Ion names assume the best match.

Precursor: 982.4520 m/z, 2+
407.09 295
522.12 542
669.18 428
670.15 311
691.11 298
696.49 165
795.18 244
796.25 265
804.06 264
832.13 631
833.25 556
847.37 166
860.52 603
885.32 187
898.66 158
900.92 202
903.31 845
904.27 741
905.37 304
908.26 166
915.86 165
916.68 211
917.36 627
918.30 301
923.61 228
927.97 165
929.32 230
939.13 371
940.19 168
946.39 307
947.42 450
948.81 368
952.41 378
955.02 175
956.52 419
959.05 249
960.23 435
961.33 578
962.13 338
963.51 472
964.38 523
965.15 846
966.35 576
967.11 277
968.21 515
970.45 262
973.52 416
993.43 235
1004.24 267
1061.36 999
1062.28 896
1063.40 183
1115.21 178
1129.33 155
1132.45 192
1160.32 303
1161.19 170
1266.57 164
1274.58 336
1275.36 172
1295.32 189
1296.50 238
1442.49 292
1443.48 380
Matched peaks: 407.09 (y3); 522.12 (y4); 669.18 (y5); 832.13 (y6); 960.23 (y7); 1061.36 (y8); 1160.32 (y9); 691.11 (b6); 903.31 (b8); 1004.24 (b9); 1132.45 (b10); 1442.49 (b12); 915.86 (y15-H2O(2+)); 885.32 (b8-H2O); 973.52 (parent-H2O(2+)); 1161.19 (y9+i)
Candidate peptides:
1. DVMDMVLVTQYFDTMR	near certain, 99%
Modified residues: none | Molecular formula: C85H134N20O27S3 | Calculated monoisotopic mass: 1962.8889 Da | Error: +0.3 ppm | Share of listed intensity explained: 28% | Bonds covered: 8 of 15 | Order not shown by the fragments: D1-V6, T14-R16

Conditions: Proteins were proteolysed with trypsin. Fragmentation | CID. Fragment m/z values are accurate only to about 0.5.